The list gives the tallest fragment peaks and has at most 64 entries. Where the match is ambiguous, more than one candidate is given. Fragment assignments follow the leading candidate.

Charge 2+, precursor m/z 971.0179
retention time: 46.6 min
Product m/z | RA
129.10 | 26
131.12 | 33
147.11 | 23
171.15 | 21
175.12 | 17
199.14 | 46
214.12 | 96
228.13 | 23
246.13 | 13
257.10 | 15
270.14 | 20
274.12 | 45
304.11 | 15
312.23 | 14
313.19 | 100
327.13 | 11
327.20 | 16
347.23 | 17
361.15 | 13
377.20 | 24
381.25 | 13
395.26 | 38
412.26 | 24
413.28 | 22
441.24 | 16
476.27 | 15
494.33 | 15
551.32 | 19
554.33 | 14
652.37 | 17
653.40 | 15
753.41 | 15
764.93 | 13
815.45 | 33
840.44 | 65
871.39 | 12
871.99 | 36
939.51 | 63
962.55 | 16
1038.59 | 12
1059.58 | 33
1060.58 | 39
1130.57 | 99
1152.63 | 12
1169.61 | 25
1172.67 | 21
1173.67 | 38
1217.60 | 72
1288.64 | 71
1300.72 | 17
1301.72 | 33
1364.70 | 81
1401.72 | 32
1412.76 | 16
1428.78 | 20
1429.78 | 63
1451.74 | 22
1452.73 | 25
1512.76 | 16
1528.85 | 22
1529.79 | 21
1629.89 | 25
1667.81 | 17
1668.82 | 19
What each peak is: 313.19 -> b3, 1130.57 -> y10, 214.12 -> b2, 1217.60 -> y11, 1288.64 -> y12, 1401.72 -> y13, 129.10 -> y1-H2O, 377.20 -> y3, 412.26 -> b4, 147.11 -> y1, 1529.79 -> y14, 327.20 -> internal-VVQ, 441.24 -> internal-NVVQ, 1512.76 -> y14-NH3, 476.27 -> y4, 653.40 -> b6
Putative peptide: VNVVQLASPSENNLVTEK (0.99)
Modifications: none
Molecular formula: C83H141N23O30
Theoretical neutral mass: 1940.0215 Da
Mass error: -0.1 ppm
Matched intensity: 35%
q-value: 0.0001
Neutral mass: 1940.021 Da
Probably co-isolated: LC[Carbamidomethyl]SESPDNVVSTTGFSIK (2+), giving 274.12 -> b2, 347.23 -> y3, 361.15 -> b3, 551.32 -> y5, 652.37 -> y6, 753.41 -> y7, 840.44 -> y8, 939.51 -> y9, 1038.59 -> y10, 1152.63 -> y11, 1364.70 -> y13, 1451.74 -> y14, 1667.81 -> y16

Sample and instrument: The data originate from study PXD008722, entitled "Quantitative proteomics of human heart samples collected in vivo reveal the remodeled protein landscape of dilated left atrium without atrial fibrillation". organism=Homo sapiens. Sample details: material: right atrium biopsy; clinical group: mitral valve regurgitation; fraction: 3. The sample was digested using trypsin. Acquired on Q Exactive with HCD.